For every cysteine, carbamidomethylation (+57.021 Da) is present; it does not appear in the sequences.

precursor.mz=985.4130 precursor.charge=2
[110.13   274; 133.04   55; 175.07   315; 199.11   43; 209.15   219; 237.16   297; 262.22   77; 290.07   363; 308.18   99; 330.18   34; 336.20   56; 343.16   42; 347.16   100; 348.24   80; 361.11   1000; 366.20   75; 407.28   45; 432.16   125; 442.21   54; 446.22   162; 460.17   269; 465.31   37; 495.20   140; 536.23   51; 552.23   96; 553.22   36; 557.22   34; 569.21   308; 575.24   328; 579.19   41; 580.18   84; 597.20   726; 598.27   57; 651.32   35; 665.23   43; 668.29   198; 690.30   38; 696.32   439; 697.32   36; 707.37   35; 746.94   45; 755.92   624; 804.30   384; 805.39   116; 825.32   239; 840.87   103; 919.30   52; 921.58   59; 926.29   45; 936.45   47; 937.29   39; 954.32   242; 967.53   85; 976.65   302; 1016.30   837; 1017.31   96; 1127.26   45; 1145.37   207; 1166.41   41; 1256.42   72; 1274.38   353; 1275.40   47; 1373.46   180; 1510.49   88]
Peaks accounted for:
y1 +R 175.07
y3 +GD 347.16
y4 +V 446.22
y5 +E 575.24
y6 +D 690.30
y7 +N 804.30
y8 +D 919.30
y9 +P 1016.30
y10 +E 1145.37
y11 +E 1274.38
y12 +V 1373.46
y13 +H 1510.49
y13 2+ 755.92
b3 +CEA 361.11
b4 +V 460.17
b5 +H 597.20
b6 +V 696.32
b7 +E 825.32
b8 +E 954.32
b10 +PD 1166.41
y3-NH3 330.18
y5-H2O 557.22
y11-H2O 1256.42
y13-H2O 2+ 746.94
b3-H2O 343.16
b4-H2O 442.21
b5-H2O 579.19
b5-NH3 580.18
b8-H2O 936.45
a1 133.04
a4 432.16
a5 569.21
a6 668.29
a8 926.29
y2 or b2 290.07
y15 2+ or b15 2+ 840.87
parent-H2O 2+ 976.65
immonium H 110.13
b5 iso1 598.27
b6 iso1 697.32
y7 iso1 805.39
y9 iso1 1017.31
y11 iso1 1275.40
Likeliest peptide: CEAVHVEEPDNDEVGDR
Estimated probability: 99%
Modifications: only the fixed ones
Mass error: -0.3 ppm
Matched intensity: 84%
Bond coverage: 13 of 16
Species: Salmonella phage
Order not shown by the fragments: C1-A3, G15-D16

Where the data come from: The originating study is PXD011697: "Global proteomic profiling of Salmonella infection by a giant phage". organism=Salmonella phage SPN3US. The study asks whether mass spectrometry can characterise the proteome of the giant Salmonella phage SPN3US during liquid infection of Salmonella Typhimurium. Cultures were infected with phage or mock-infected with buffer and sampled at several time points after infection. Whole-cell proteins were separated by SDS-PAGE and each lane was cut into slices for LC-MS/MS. Recorded for this sample: material: cells; medium: M9CA medium with glucose. Digestion enzyme: trypsin. Note that the instrument was Orbitrap Fusion Lumos. MS2 resolution: low (0.5 m/z tolerance).